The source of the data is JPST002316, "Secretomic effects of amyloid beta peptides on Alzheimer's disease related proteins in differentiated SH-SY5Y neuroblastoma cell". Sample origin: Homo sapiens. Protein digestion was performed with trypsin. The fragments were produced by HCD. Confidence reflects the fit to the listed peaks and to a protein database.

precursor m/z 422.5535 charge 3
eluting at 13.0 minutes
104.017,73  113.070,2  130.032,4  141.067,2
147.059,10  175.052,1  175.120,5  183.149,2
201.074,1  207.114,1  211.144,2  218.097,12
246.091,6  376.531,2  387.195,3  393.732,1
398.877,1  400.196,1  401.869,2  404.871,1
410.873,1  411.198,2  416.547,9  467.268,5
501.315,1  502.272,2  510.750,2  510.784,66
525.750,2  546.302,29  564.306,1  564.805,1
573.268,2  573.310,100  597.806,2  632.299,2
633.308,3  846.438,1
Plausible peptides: {"C[Propionamide]ASFRENVLR": "90%"}
Mods: propionamide on C1 | Formula: C53H88N18O16S | Monoisotopic mass: 1264.6346 Da | Error: +3.2 ppm | Share of listed intensity explained: 40% | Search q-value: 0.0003 | Protein's organism: Bos taurus | Observed mass: 1264.639 Da | Residues the ladder does not order: R5-E6, N7-L9
Peak assignments: a1 147.059 | y1 175.120 | a2 218.097 | b2 246.091 | y6^2 393.732 | int. REN 400.196 | parent-H2O^3 416.547 | y7^2 467.268 | y4 501.315 | y8-NH3^2 502.272 | y8^2 510.784 | y9^2 546.302